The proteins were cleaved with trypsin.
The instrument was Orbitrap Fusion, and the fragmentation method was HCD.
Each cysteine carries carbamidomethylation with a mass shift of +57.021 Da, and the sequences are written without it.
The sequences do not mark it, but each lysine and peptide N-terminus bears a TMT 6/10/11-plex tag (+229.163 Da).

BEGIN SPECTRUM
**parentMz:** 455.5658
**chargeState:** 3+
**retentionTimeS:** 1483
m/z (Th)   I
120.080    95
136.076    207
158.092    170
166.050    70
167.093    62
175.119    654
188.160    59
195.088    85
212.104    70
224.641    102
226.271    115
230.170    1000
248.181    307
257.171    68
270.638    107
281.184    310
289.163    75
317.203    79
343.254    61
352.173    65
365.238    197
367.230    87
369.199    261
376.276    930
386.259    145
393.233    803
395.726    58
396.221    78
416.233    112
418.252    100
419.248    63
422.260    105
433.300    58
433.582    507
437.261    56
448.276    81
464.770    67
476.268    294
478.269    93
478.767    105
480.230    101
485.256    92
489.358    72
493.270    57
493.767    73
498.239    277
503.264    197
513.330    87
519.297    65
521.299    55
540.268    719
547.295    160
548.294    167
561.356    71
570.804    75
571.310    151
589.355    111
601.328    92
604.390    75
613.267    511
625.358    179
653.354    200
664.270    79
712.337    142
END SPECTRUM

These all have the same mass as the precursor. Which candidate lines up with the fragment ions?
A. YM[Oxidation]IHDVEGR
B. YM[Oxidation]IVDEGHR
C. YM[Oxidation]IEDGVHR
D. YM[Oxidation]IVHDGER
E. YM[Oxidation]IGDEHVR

YM[Oxidation]IVDEGHR, candidate B. Matched b and y fragment ions: 5 for A, 8 for B, 5 for C, 6 for D and 5 for E.

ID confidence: 99%
Fragment annotation: immonium Y = 136.08, y(1)-NH3 = 158.09, y(1) = 175.12, intact tag = 230.17, y(3)-NH3 = 352.17, a(1) = 365.24, y(3) = 369.20, b(1) = 393.23, b(2)-CH4SO = 476.27, y(4)-H2O = 480.23, y(4) = 498.24, b(2) = 540.27, b(3)-CH4SO = 589.36, y(5) = 613.27, a(3) = 625.36, b(3) = 653.35, y(6) = 712.34